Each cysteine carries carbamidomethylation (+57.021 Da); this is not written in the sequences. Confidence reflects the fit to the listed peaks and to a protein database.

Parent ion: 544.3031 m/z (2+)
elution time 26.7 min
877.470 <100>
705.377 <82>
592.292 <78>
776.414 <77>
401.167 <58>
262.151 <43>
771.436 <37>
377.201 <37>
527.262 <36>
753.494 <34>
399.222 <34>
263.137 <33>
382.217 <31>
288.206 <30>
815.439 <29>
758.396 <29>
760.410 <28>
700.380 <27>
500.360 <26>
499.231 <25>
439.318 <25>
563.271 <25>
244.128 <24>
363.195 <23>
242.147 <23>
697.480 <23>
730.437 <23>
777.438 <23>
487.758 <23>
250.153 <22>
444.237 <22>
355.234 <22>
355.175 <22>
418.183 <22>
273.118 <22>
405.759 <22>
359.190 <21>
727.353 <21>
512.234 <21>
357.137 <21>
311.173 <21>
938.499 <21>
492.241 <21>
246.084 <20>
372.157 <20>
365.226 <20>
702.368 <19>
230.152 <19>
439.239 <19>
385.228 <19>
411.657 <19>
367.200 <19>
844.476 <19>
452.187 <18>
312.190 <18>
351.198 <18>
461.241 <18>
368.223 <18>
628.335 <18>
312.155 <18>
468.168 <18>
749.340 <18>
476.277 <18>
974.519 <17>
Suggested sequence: LPTALNTETK
Match confidence: near certain
Elemental formula: C47H82N12O17
Calculated monoisotopic mass: 1086.5921 Da
Precursor mass error: -0.4 ppm
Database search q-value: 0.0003
Observed mass: 1086.592 Da
Peak annotations: 877.47 y8 | 705.38 y6 | 592.29 y5 | 776.41 y7 | 377.20 y3 | 758.40 y7-H2O | 487.76 y9++ | 359.19 y3-H2O | 230.15 y2-H2O | 439.24 y8++ | 312.19 b3 | 974.52 y9

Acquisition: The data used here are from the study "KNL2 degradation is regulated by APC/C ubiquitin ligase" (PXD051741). The analysed material came from Arabidopsis thaliana. Conditions of this sample: extract: IgG bead affinity purification, in-gel tryptic digest. Digest: trypsin. Acquisition instrument: maXis.